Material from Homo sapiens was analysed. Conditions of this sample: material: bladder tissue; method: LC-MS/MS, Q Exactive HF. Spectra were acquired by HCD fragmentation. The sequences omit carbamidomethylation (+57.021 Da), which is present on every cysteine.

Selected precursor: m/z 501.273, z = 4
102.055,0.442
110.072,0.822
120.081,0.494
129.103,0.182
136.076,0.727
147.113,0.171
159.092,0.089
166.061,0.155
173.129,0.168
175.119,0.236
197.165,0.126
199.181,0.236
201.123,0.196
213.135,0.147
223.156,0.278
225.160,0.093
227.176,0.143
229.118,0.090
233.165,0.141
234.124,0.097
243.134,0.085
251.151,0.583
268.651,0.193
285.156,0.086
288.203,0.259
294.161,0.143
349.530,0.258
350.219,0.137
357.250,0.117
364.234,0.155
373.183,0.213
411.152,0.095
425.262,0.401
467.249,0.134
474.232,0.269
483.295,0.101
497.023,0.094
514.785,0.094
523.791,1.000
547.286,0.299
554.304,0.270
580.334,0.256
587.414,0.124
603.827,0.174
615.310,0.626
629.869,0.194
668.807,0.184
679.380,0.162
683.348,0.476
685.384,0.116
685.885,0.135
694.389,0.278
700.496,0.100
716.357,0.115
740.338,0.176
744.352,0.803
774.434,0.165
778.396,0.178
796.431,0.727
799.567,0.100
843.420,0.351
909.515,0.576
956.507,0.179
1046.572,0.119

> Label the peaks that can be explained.
102.06  E immonium
110.07  H immonium
199.18  int LI-CO
201.12  int EV-CO
213.14  y3^2
223.16  int IH-CO
227.18  int LI
229.12  int EV
243.13  int EL
251.15  int IH
268.65  y4-H2O^2
288.20  y2
349.53  y8^3
350.22  int VIH
364.23  int IHL
373.18  b3
425.26  y3
514.79  y8-H2O^2
523.79  y8^2
547.29  b9^2
554.30  y4
580.33  y9^2
603.83  b10^2
615.31  b5
629.87  y10^2
683.35  y5
685.38  y11-H2O^2
685.89  y11-H2O^2 isotope
694.39  y11^2
716.36  a6
744.35  b6
796.43  y6
843.42  b7
909.52  y7
956.51  b8
1046.57  y8

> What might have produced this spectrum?
1) TRDELEVIHLIEEHRL (99%)

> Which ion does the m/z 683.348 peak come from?
m/z 683.348 is y5: the last 5 residues (EEHRL), charge 1+.

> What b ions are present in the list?
b3, b5, b6, b7, b8, b9 and b10.

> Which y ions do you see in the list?
y2, y3, y4, y5, y6, y7, y8, y9, y10 and y11.

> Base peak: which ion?
Assignment for m/z 523.791: y8^2, i.e. the last 8 residues (HLIEEHRL), charge 2+.